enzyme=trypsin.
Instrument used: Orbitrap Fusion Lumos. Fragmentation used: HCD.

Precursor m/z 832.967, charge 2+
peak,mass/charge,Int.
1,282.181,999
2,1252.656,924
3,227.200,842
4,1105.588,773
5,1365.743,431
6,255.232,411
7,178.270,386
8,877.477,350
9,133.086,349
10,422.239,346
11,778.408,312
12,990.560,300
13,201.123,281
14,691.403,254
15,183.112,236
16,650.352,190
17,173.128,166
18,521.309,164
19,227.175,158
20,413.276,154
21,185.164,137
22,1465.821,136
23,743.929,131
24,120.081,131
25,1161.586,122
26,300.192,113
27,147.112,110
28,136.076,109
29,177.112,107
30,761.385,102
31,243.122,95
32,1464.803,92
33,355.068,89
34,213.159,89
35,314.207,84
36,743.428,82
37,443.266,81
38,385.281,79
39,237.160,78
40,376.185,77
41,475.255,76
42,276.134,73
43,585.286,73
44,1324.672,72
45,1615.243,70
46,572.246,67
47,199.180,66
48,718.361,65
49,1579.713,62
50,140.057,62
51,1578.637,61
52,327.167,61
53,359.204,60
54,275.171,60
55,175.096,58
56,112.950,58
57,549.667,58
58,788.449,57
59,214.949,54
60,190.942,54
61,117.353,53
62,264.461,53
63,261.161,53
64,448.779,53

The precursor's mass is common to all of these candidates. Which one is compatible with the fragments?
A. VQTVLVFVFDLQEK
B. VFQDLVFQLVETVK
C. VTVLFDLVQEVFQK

The answer is C.

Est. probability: 99%
Assigned peaks:
- 282.18: b(3)-H2O
- 1252.66: y(10)
- 1105.59: y(9)
- 1365.74: y(11)
- 877.48: y(7)
- 422.24: y(3)
- 778.41: y(6)
- 990.56: y(8)
- 201.12: b(2)
- 183.11: b(2)-H2O
- 650.35: y(5)
- 173.13: a(2)
- 521.31: y(4)
- 413.28: b(4)
- 185.16: VL-CO internal
- 120.08: Imm-F
- 300.19: b(3)
- 147.11: y(1)
- 761.39: y(6)-NH3
- 1464.80: y(12)
- 213.16: VL internal
- 314.21: TVL internal
- 385.28: a(4)
- 376.19: LFD internal
- 475.26: VLFD internal
- 276.13: FQ internal
- 275.17: y(2)
- 788.45: b(7)
- 261.16: LF internal